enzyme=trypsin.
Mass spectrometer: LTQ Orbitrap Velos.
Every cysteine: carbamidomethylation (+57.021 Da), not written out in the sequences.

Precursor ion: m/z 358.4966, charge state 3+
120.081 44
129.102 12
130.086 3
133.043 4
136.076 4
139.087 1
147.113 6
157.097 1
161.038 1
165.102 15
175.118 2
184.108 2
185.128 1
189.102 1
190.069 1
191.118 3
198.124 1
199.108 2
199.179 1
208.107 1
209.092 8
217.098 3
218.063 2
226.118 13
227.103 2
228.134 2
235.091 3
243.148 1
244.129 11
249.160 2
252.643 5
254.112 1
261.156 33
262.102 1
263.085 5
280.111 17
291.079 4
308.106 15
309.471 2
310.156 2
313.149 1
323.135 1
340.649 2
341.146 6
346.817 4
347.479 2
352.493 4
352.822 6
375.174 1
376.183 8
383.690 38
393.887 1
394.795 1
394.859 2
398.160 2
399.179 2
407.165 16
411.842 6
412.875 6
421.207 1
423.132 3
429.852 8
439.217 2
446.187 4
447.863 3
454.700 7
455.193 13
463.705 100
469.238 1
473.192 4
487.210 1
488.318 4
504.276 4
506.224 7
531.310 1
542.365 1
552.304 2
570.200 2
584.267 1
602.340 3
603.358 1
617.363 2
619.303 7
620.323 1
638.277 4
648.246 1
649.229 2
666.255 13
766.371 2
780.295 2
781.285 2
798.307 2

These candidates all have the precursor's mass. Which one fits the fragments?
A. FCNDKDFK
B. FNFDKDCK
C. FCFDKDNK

FCFDKDNK, candidate C.

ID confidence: 99%
Interpreted peaks: 120.08 [Imm-F] | 129.10 [y1-H2O] | 130.09 [y1-NH3] | 133.04 [Imm-C(cam)] | 147.11 [y1] | 244.13 [y2-NH3] | 252.64 [y4++] | 261.16 [y2] | 280.11 [a2] | 308.11 [b2] | 309.47 [y7+++] | 310.16 [y5++] | 340.65 [b5-H2O++] | 352.49 [precursor-H2O+++] | 352.82 [precursor-NH3+++] | 375.17 [y6-NH3++] | 376.18 [y3] | 383.69 [y6++] | 398.16 [b6-H2O++] | 407.17 [b6++] | 423.13 [internal CFD] | 454.70 [y7-H2O++] | 455.19 [y7-NH3++] | 463.71 [y7++] | 504.28 [y4] | 506.22 [internal FDKD] | 570.20 [b4] | 619.30 [y5] | 766.37 [y6]